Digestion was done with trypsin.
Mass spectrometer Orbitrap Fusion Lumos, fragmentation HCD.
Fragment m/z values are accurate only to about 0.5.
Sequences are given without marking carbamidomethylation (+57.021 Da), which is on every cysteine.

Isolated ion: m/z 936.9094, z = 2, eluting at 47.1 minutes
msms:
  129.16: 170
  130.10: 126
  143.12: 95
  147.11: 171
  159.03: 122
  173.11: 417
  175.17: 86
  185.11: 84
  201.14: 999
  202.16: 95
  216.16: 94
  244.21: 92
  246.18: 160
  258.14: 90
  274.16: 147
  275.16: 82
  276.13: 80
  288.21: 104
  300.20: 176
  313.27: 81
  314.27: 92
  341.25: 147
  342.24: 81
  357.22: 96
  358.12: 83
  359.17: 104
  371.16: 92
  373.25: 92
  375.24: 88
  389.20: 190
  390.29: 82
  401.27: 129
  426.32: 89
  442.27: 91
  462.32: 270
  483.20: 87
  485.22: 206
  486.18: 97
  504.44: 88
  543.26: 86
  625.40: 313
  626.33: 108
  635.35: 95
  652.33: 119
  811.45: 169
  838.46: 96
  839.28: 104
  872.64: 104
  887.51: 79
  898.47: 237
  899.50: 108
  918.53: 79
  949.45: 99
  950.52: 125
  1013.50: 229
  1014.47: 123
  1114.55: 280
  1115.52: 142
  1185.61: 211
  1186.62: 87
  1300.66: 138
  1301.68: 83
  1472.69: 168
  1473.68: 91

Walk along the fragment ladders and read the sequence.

Neutral mass 1871.804 Da (precursor m/z 936.9094, 2+).

Reading from the C-terminal end, the y series starts at water plus a proton (19.018):
y1 147.11: +128.09 = K/Q
y2 246.18: +99.07 = V
y3 375.24: +129.06 = E
y4 462.32: +87.08 = S
y5 625.40: +163.08 = Y
y6 811.45: +186.05 = W
y7 898.47: +87.02 = S
y8 1013.50: +115.03 = D
y9 1114.55: +101.05 = T
y10 1185.61: +71.06 = A
y11 1300.66: +115.05 = D
y13 1472.69: +172.03 = a gap (could be A + T, or D + G, in either order)
End of the y ladder to MH+: 400.12 = a gap (residues unknown)

b series, N-terminal residue first, counted from a proton (1.007):
b2 201.14: +200.13 = a gap (could be A + E, or L/I + S, or T + V, in either order)
b3 300.20: +99.06 = V
b4 401.27: +101.07 = T

Result: <gap 200.13>VT<gap 172.03>DATDSWYSEV(K/Q), incomplete where a mass is shown.

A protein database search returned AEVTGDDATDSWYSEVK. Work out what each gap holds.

200.13: AE, 200.080 by calculation
172.03: GD, 172.048 by calculation
Calculated mass 1871.806 Da; observed 1871.804 Da.

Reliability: confident
Assignments:
129.16: y1-H2O
147.11: y1
159.03: W immonium
173.11: a2
201.14: b2
246.18: y2
300.20: b3
357.22: y3-H2O
373.25: a4
375.24: y3
401.27: b4
462.32: y4
625.40: y5
626.33: y5 isotope
811.45: y6
898.47: y7
899.50: y7 isotope
1013.50: y8
1014.47: y8 isotope
1114.55: y9
1115.52: y9 isotope
1185.61: y10
1186.62: y10 isotope
1300.66: y11
1301.68: y11 isotope
1472.69: y13
1473.68: y13 isotope